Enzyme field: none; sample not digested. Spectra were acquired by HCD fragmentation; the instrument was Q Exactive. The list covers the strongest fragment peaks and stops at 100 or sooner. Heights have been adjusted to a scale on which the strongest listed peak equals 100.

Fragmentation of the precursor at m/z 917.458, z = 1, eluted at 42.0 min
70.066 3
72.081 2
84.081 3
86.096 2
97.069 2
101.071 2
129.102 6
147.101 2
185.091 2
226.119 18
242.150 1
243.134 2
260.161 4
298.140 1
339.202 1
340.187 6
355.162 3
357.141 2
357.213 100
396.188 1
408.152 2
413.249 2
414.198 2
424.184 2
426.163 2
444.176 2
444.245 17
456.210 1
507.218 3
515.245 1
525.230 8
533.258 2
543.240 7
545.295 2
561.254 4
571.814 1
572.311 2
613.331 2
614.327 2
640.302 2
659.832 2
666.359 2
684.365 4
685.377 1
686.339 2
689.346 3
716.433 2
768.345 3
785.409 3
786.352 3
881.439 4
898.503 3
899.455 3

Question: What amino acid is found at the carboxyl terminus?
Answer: Leucine or isoleucine, written L/I.

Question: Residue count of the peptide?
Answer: Residue count: 9.

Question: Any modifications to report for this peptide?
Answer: No.

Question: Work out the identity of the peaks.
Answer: 260.16 (y2) | 357.21 (y3) | 444.25 (y4) | 545.30 (y5) | 689.35 (y7) | 561.25 (b6) | 242.15 (y2-H2O) | 339.20 (y3-H2O) | 355.16 (b4-H2O) | 456.21 (b5-H2O) | 543.24 (b6-H2O) | 768.35 (b8-H2O) | 533.26 (a6) | 899.46 (parent-H2O) | 185.09 (SP internal) | 226.12 (PQ internal) | 414.20 (TSPQ internal) | 70.07 (imm P) | 72.08 (imm V) | 86.10 (imm L/I) | 101.07 (imm Q)

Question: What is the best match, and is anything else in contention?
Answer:
* VEGSTSPQI 0.99

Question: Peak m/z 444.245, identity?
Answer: Peak at m/z 444.245, assigned y4: the last 4 residues (SPQI), charge 1+.